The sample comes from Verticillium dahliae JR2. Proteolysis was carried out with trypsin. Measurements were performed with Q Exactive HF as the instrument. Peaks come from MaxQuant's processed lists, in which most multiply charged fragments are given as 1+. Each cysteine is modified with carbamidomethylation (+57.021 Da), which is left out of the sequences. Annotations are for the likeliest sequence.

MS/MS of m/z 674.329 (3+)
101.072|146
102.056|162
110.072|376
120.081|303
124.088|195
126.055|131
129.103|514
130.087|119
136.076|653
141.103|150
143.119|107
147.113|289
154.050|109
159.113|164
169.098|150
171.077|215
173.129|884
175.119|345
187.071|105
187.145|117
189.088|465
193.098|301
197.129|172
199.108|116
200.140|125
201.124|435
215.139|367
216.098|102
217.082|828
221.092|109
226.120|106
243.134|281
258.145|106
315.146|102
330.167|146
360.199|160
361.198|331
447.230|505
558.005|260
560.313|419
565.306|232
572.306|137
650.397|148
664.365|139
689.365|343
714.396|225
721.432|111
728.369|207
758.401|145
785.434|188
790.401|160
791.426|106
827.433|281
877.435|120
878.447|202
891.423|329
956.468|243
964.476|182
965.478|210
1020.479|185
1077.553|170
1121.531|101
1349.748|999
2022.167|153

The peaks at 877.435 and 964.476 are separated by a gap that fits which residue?
Between the peaks lies a gap of 87.041, matching serine (S), for which the residue mass is 87.032.

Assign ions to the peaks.
y1 = 175.119; y4 = 360.199; y5 = 447.230; y6 = 560.313; y7 = 689.365; y8 = 790.401; y9 = 877.435; y10 = 964.476; y11 = 1077.553; b2 = 201.124; a2 = 173.129; int(LSG) = 258.145; int(ELS) = 330.167; Imm-E = 102.056; y10+i = 965.478

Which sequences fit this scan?
TVLDGNNTELSSTELSGGAR (99%)

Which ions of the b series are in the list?
b2.

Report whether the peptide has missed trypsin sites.
There are none.

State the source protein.
Vacuolar protein sorting-associated protein 1 (BJF96_g1301, A0A2J8E7X3), residues 483 to 502.